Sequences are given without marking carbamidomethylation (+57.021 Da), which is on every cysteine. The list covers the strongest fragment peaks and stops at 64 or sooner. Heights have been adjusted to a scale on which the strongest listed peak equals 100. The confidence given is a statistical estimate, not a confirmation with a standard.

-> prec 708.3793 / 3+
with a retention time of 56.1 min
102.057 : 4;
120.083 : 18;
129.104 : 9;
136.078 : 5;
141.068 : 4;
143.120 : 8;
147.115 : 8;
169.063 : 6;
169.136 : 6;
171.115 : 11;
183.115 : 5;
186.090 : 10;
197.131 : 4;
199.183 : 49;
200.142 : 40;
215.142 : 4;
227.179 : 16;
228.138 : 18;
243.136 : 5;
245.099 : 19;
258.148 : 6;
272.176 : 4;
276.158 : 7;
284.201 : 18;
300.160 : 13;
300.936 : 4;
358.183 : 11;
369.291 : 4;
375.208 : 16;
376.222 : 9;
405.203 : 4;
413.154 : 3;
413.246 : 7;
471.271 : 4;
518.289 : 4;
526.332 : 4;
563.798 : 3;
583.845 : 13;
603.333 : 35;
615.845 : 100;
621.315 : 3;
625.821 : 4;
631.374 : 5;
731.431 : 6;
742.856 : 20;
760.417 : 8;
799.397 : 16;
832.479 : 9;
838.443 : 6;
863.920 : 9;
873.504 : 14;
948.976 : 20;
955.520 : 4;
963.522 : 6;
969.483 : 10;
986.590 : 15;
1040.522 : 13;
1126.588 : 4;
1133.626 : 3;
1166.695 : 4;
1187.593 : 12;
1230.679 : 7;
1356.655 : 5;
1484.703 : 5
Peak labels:
272.176: y2
603.333: y5
731.431: y6
832.479: y7
963.522: y8
1126.588: y9
563.798: y9 2+
621.315: y10 2+
1356.655: y11
1484.703: y13
742.856: y13 2+
799.397: y14 2+
863.920: y15 2+
948.976: y17 2+
227.179: b2
284.201: b3
526.332: b5
199.183: a2
300.160: GLE internal
413.246: IGLE internal
102.057: imm E
120.083: imm F
136.078: imm Y
Sequences that fit:
1. IIGLELGADDYMTKPFSPR, probability 0.99
Modifications: none
Elemental formula: C96H151N23O29S
Intensity explained: 38%
Bond coverage: 13 of 18
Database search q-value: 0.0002
Measured neutral mass: 2122.116 Da
Apparently also in the isolation window: ANPM[+15.9949]IIELLEEK [z=2] - y1 147.115, b2 186.090, y2 276.158, y3 405.203, y4 518.289, y5 631.374, y6 760.417, y7 873.504, y8 986.590, y9 1133.626, y10 1230.679

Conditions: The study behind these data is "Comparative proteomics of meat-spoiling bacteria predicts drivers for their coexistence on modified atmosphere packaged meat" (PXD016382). Protein digestion was performed with trypsin. Acquired on Q Exactive HF-X with HCD.